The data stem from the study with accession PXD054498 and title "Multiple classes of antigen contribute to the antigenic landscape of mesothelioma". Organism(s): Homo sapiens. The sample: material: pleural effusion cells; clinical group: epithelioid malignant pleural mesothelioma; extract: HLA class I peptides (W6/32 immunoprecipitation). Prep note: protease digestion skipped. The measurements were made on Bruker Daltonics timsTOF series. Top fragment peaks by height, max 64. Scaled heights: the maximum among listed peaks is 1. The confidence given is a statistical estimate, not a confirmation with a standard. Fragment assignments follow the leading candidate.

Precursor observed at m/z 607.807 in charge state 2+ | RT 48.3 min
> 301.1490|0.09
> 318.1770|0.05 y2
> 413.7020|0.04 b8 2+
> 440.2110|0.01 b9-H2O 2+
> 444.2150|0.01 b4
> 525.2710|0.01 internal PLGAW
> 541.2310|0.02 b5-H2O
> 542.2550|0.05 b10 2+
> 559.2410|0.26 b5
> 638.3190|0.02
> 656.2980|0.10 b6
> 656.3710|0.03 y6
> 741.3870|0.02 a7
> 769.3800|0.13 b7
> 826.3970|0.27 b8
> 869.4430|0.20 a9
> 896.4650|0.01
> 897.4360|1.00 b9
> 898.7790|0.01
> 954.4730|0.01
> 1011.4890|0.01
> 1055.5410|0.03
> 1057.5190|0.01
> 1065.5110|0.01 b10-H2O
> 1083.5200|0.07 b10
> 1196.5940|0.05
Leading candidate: RESADPLGAWL - firm, 99%
Modifications: none
Formula: C54H83N15O17
Explained intensity: 90%
Cleavages seen: 7 of 10
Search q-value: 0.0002